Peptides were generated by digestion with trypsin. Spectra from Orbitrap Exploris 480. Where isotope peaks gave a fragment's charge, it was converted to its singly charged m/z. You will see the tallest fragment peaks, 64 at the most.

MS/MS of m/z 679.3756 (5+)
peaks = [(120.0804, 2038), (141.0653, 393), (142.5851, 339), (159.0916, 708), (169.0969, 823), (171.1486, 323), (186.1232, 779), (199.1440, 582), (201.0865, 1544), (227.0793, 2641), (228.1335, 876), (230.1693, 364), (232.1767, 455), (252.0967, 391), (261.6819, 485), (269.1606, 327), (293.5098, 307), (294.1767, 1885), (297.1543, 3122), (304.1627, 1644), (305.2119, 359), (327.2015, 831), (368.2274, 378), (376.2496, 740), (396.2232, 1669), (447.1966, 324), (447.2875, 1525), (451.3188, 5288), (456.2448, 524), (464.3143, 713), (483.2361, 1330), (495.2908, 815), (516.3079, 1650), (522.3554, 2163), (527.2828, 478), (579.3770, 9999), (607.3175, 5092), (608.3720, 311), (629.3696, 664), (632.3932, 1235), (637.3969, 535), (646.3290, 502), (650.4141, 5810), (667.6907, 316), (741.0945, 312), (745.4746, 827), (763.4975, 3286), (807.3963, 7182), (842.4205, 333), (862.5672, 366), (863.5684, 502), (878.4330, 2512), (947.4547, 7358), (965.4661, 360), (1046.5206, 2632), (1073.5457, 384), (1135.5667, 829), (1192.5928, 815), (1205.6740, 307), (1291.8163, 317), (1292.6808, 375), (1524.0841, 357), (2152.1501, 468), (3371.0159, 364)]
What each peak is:
* 451.3188 = y1
* 522.3554 = y2
* 261.6819 = y2 2+
* 579.3770 = y3
* 650.4141 = y4
* 763.4975 = y5
* 862.5672 = y6
* 376.2496 = b1
* 447.2875 = b2
* 607.3175 = b3
* 807.3963 = b5
* 878.4330 = b6
* 965.4661 = b7
* 1135.5667 = b9
* 1192.5928 = b10
* 947.4547 = b7-H2O
* 1046.5206 = b8-H2O
* 169.0969 = internal AP
* 171.1486 = internal VV-CO
* 199.1440 = internal VV
* 201.0865 = internal AE
* 228.1335 = internal QV
* 297.1543 = internal PAQ
* 327.2015 = internal QVV
* 396.2232 = internal PAQV
* 447.1966 = internal NFNA
* 495.2908 = internal PAQVV
* 608.3720 = internal PAQVVI
* 120.0804 = immonium F
* 305.2119 = intact tag
Rank 1: [TMTpro]-AAC[Carbamidomethyl]AEASVAGVVEAVNFNAPAQVVIAGAK[TMTpro] (prob. 0.99)
Modifications: a TMTpro tag on the N-terminus, carbamidomethylation on C3 and a TMTpro tag on K29
Share of listed intensity explained: 75%
Backbone bonds with an ion: 14 of 28
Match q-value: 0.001
Precursor neutral mass: 3391.842 Da